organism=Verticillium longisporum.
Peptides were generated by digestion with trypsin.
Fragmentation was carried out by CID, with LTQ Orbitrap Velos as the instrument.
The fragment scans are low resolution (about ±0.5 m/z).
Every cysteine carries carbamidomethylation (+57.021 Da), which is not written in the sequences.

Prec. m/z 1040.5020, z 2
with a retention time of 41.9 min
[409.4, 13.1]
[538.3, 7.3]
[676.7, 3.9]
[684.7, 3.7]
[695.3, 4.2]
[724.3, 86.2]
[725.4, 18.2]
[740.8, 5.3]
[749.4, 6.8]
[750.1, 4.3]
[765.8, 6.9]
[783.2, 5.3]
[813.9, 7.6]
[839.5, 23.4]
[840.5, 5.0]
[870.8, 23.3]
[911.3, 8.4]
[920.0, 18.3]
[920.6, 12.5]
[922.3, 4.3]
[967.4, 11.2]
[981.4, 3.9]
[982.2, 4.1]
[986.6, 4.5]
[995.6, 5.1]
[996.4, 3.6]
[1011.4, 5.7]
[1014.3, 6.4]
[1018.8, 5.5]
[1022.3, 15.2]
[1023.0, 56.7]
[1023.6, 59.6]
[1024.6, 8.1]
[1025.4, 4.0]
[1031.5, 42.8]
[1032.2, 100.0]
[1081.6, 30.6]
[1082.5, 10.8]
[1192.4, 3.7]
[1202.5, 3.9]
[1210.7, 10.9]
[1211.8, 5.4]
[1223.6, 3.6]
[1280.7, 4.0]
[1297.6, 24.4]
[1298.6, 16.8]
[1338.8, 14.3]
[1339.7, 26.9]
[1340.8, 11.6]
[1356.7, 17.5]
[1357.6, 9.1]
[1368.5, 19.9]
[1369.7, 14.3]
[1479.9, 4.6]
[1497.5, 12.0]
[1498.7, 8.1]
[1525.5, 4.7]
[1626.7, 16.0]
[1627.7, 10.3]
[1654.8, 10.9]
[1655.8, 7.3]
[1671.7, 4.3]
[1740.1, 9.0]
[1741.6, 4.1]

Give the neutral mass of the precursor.
2078.989 Da, which is the difference m/z − 1.00728 multiplied by 2.

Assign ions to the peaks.
y3+ 409.4, y4+ 538.3, y5+ 724.3, y6+ 839.5, y7+ 967.4, y8+ 1081.6, y9+ 1210.7, y10+ 1297.6, y11+ 1368.5, y12++ 749.4, y13+ 1626.7, y13++ 813.9, y15++ 920.0, b12+ 1356.7, b14+ 1671.7, b6-NH3+ 695.3, b9-H2O+ 981.4, b11-H2O+ 1223.6, b12-H2O+ 1338.8, b12-NH3+ 1339.7, b14-NH3+ 1654.8, precursor-H2O++ 1031.5, y5+ isotope 725.4, y6+ isotope 840.5, y8+ isotope 1082.5, y9+ isotope 1211.8, y10+ isotope 1298.6, b12-NH3+ isotope 1340.8, b12+ isotope 1357.6, y11+ isotope 1369.7, y13+ isotope 1627.7, b14-NH3+ isotope 1655.8

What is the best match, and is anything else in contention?
QIVIEEASENKDWESFR 0.99